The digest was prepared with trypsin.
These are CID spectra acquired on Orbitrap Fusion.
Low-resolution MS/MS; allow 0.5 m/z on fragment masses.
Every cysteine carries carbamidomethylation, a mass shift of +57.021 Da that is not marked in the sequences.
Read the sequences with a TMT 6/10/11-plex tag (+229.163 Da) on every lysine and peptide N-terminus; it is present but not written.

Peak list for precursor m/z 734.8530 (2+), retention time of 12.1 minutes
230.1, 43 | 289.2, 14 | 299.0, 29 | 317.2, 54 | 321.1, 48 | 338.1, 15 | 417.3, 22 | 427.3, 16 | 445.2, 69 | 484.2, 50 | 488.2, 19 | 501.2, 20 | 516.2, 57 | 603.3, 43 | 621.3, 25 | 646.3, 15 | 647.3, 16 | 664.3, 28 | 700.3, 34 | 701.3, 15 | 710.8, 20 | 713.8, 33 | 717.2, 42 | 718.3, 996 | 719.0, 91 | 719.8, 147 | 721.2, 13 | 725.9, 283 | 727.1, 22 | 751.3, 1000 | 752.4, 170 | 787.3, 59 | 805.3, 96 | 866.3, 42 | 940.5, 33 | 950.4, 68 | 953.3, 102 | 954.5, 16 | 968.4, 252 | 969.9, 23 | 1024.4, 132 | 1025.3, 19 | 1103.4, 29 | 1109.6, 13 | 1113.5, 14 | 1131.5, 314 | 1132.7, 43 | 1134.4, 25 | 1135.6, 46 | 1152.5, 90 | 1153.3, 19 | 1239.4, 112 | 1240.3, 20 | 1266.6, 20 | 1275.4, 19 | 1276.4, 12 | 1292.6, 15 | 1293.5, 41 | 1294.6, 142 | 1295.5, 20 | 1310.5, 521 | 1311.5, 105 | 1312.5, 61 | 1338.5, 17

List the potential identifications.
SQASDSYYYR
Confidence: 0.99

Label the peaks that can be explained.
501.2 y3 | 664.3 y4 | 751.3 y5 | 866.3 y6 | 953.3 y7 | 1024.4 y8 | 1152.5 y9 | 317.2 b1 | 445.2 b2 | 516.2 b3 | 603.3 b4 | 718.3 b5 | 805.3 b6 | 968.4 b7 | 1131.5 b8 | 1294.6 b9 | 321.1 y2-NH3 | 484.2 y3-NH3 | 1134.4 y9-H2O | 700.3 b5-H2O | 787.3 b6-H2O | 950.4 b7-H2O | 1113.5 b8-H2O | 289.2 a1 | 417.3 a2 | 488.2 a3 | 940.5 a7 | 1103.4 a8 | 725.9 precursor-H2O++ | 752.4 y5 isotope | 954.5 y7 isotope | 1025.3 y8 isotope | 1132.7 b8 isotope | 1153.3 y9 isotope | 1295.5 b9 isotope

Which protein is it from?
Protein ElaB (elaB, P0AEH7), residues 55 to 64.

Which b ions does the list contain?
b1, b2, b3, b4, b5, b6, b7, b8 and b9.

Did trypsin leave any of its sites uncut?
No.